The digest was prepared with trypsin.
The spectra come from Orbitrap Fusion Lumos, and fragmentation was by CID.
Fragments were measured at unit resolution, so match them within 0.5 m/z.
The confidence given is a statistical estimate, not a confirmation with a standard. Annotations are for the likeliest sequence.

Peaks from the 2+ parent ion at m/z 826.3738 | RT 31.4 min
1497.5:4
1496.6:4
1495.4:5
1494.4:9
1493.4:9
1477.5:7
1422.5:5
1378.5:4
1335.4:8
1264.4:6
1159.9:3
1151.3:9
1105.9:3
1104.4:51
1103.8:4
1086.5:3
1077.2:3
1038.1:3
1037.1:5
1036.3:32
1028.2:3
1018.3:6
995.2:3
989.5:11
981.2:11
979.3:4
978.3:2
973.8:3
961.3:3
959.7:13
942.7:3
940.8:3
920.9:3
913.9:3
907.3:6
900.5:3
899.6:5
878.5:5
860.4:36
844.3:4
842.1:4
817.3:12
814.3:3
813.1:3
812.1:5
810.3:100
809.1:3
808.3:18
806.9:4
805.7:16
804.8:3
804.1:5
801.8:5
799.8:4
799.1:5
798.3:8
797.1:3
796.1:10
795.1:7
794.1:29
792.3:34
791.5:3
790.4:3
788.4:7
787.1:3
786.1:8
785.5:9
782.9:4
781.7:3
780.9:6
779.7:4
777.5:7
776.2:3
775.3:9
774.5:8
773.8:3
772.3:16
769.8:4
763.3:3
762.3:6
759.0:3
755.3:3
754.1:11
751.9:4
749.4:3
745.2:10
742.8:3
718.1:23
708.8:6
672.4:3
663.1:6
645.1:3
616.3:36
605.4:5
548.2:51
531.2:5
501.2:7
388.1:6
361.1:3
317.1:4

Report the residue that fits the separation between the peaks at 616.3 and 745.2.
Taking the difference yields 128.9, in agreement with glutamate (E), residue mass 129.0.

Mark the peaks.
548.2 is y5 | 792.3 is y7 | 907.3 is y8 | 1036.3 is y9 | 1151.3 is y10 | 1335.4 is y12 | 317.1 is b1 | 501.2 is b3 | 616.3 is b4 | 745.2 is b5 | 860.4 is b6 | 989.5 is b7 | 1104.4 is b8 | 1378.5 is b11 | 531.2 is y5-17 | 775.3 is y7-17 | 1018.3 is y9-18 | 1086.5 is b8-18 | 817.3 is parent-18^2 | 776.2 is y7-17 13C

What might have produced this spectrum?
(tmt)-SALDEDEDC(cam)GGVR
Chance of being right: 99%
Not ruled out: -

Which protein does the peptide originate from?
Sortilin (A0A8D0R5B1), residues 169 to 181; it is shared, with other genes numbering 11.